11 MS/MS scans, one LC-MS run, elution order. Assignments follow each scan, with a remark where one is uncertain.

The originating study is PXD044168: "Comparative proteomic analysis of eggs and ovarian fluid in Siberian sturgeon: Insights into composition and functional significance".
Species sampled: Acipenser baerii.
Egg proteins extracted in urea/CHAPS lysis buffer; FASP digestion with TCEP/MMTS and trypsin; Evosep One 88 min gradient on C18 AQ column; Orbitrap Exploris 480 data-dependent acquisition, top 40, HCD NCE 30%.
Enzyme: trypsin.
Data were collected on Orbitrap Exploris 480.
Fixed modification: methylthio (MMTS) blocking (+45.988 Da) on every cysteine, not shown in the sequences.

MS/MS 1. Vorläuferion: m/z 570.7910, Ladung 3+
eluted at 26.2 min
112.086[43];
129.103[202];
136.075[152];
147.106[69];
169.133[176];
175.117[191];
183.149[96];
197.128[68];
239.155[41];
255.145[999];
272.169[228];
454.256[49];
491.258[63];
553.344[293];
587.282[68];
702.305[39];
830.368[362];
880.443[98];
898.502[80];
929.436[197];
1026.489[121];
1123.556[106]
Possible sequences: no reliable match
Precursor neutral mass: 1709.351 Da

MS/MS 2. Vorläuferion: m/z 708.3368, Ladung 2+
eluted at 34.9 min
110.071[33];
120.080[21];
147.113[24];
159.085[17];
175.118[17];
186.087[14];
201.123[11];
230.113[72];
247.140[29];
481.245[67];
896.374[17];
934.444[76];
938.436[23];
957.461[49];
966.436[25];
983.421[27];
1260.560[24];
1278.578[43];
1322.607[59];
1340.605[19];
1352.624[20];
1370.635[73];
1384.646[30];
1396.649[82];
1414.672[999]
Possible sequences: no reliable match
Precursor neutral mass: 1414.659 Da

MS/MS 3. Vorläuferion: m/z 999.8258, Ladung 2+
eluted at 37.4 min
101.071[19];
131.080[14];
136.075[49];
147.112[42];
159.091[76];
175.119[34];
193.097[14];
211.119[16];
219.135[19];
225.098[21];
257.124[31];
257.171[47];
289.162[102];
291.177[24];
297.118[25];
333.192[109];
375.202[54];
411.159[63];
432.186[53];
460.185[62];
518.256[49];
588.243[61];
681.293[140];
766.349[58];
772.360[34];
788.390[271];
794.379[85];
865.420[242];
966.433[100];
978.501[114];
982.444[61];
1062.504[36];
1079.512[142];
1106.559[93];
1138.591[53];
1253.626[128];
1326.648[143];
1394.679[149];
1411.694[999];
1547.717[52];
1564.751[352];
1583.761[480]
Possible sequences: not identified
Precursor neutral mass: 1997.637 Da

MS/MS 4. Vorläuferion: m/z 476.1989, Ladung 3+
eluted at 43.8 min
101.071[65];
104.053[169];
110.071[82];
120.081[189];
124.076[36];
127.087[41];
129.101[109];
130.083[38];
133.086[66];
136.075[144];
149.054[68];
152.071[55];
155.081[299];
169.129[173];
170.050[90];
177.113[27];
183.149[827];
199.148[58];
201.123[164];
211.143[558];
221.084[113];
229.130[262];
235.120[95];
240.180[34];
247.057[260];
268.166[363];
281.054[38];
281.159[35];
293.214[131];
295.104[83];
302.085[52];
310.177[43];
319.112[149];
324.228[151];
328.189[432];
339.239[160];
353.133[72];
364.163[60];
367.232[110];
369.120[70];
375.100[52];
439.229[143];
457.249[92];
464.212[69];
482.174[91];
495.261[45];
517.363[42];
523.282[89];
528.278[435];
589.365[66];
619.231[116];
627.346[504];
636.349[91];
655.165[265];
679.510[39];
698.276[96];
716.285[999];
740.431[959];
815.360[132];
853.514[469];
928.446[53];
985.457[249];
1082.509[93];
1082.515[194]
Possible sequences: no reliable match
Precursor neutral mass: 1425.575 Da

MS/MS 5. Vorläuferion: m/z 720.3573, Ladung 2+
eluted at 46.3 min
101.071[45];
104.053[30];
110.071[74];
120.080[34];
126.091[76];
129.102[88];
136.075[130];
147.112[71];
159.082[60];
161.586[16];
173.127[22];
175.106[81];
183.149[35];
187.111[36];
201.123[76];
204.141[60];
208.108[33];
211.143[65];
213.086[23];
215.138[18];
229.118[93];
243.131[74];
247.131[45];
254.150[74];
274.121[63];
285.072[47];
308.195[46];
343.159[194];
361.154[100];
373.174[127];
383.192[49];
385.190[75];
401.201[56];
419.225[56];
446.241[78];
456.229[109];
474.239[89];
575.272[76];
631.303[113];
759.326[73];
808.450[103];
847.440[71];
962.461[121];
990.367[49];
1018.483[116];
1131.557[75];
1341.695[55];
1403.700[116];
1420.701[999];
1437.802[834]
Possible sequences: unassigned
Precursor neutral mass: 1438.700 Da

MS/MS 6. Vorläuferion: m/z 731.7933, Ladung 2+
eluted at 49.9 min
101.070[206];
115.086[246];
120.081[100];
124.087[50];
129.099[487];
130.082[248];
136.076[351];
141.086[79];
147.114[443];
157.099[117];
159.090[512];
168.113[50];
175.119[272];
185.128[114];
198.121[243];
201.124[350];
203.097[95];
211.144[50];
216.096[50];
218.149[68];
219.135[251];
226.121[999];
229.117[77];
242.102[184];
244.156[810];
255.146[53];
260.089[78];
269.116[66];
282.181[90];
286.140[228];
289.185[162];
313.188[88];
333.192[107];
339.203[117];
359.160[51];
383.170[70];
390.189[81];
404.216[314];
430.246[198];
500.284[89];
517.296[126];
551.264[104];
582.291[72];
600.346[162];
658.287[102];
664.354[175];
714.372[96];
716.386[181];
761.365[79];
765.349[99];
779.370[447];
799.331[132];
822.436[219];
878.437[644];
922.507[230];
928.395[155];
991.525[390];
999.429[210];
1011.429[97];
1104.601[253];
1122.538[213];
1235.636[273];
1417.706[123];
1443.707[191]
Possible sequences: none found
Precursor neutral mass: 1461.572 Da

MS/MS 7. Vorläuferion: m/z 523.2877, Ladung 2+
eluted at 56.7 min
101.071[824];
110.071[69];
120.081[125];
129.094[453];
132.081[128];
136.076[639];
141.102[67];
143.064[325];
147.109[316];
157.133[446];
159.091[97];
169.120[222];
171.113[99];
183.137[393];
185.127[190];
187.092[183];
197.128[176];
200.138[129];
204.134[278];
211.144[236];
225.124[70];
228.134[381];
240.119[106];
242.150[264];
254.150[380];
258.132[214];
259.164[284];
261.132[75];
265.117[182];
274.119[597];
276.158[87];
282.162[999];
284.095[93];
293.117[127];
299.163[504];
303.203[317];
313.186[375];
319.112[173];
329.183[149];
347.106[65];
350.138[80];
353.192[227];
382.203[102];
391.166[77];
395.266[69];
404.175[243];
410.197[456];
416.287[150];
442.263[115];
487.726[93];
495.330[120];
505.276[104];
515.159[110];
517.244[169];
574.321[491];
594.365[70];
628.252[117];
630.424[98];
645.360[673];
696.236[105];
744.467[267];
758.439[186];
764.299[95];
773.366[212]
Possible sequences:
* DWNTLIVGK - fair, 80%
* something unlisted - speculative, 20%
Precursor neutral mass: 1044.561 Da
Peak assignments:
159.09 W immonium
204.13 y2
274.12 a2
303.20 y3
416.29 y4
630.42 y6
744.47 y7

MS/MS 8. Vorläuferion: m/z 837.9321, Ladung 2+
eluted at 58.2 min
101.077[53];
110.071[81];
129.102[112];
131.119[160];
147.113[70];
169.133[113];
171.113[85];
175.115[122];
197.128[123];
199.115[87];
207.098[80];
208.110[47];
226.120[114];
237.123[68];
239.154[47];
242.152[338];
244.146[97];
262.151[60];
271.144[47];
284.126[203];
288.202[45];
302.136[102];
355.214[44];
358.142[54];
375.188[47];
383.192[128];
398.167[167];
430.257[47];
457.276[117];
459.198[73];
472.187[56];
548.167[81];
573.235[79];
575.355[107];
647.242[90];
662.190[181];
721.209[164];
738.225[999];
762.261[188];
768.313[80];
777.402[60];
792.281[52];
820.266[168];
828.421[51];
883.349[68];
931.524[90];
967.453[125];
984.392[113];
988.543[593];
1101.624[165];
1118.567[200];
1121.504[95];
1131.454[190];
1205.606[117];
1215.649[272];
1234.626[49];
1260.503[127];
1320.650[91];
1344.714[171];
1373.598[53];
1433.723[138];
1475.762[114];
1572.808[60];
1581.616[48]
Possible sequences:
* TPMENIGLQDSLLSR as its M+1 isotope - good, 90%
Modified residues: none
Precursor neutral mass: 1673.850 Da (M+1 peak)
Residues the ladder does not order: E4-N5, L8-D10, S11-L13, S14-R15
Peak assignments:
171.11 a2
262.15 y2
358.14 int PME
472.19 int PMEN
573.24 b5
575.36 y5
828.42 parent-H2O++
931.52 y8
967.45 b9-NH3
988.54 y9
1101.62 y10
1344.71 y12
1475.76 y13
1572.81 y14

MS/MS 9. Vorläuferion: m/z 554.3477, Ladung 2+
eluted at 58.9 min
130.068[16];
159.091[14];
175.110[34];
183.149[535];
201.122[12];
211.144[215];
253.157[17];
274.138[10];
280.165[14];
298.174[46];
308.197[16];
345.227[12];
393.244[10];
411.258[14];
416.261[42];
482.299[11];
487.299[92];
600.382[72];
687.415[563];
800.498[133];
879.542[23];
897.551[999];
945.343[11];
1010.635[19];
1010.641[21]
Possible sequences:
* PLPISLAAAVR - good, 90%
Modified residues: none
Precursor neutral mass: 1106.681 Da
Residues the ladder does not order: A9-R11
Peak assignments:
183.15 a2
201.12 int IS
211.14 b2
280.17 int PIS-H2O
298.17 int PIS
308.20 b3
345.23 y3
411.26 int LPIS
416.26 y4
482.30 int PISLA
487.30 y5
600.38 y6
687.42 y7
800.50 y8
879.54 y9-H2O
897.55 y9
1010.64 y10

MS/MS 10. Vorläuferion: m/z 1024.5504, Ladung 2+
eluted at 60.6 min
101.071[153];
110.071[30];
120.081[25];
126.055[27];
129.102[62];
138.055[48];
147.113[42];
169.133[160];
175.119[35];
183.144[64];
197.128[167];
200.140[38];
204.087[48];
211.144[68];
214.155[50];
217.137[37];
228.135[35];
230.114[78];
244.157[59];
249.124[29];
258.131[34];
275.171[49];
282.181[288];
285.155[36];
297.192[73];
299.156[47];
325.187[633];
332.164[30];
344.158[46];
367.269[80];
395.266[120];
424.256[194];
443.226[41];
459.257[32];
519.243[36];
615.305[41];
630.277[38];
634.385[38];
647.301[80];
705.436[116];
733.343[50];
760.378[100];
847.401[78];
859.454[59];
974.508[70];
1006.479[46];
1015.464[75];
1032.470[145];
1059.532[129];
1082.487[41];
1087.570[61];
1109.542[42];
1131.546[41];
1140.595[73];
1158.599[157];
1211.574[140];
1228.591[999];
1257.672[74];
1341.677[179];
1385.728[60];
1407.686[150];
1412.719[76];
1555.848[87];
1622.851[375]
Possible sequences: unknown
Precursor neutral mass: 2047.086 Da

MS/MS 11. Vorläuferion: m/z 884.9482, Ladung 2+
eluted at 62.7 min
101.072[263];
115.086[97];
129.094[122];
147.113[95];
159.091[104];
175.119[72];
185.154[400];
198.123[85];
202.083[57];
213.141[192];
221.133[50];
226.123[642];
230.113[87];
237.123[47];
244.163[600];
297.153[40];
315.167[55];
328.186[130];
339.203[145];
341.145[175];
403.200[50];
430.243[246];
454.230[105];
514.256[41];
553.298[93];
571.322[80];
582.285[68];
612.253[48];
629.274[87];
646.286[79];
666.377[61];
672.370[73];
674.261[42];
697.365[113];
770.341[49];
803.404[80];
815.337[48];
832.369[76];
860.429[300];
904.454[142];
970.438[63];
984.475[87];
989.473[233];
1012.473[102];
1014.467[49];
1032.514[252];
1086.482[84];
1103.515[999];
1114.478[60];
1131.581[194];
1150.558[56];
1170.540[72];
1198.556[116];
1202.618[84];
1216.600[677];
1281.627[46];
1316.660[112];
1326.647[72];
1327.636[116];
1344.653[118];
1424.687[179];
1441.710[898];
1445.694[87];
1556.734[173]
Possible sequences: no peptide assigned
Precursor neutral mass: 1767.882 Da